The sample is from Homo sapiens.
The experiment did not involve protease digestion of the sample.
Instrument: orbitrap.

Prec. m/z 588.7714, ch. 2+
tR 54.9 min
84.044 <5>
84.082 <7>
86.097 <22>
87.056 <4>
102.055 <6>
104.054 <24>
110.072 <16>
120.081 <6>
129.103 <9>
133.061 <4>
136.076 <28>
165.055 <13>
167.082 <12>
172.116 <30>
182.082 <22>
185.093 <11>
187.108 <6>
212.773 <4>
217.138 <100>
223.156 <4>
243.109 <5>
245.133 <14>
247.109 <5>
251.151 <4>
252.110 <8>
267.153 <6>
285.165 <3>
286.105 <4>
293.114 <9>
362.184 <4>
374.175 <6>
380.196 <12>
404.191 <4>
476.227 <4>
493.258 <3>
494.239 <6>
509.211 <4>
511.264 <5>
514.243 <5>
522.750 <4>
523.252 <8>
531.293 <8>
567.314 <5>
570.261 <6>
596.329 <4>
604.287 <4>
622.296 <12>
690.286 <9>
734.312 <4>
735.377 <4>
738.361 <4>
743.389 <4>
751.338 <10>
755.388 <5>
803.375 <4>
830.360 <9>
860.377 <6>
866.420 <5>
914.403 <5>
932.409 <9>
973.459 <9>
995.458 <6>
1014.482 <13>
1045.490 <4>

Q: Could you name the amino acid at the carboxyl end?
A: The residue is tyrosine (Y).

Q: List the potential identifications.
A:
#1 MIELHNQEY (0.99)

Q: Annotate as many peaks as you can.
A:
- imm E-H2O, 84.044
- imm L/I, 86.097
- imm N, 87.056
- imm E, 102.055
- imm M, 104.054
- imm H, 110.072
- imm Y, 136.076
- y1, 182.082
- a2, 217.138
- int. LH-CO, 223.156
- int. NQ, 243.109
- b2, 245.133
- int. LH, 251.151
- int. HN, 252.110
- y2-H2O, 293.114
- int. ELH-H2O, 362.184
- b3, 374.175
- int. ELH, 380.196
- int. ELHN, 494.239
- int. HNQE, 509.211
- y8-H2O^2, 514.243
- y8^2, 523.252
- y5, 690.286
- b6, 738.361
- y6, 803.375
- b7, 866.420
- y7-H2O, 914.403
- y7, 932.409
- b8, 995.458
- y8, 1045.490

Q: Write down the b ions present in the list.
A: b2, b3, b6, b7 and b8.

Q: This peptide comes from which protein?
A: Procathepsin L (CTSL, P07711), residues 58 to 66.

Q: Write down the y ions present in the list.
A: y1, y5, y6, y7 and y8.

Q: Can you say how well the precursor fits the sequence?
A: Since the calculated m/z is 588.7713, the error works out to +0.1 ppm.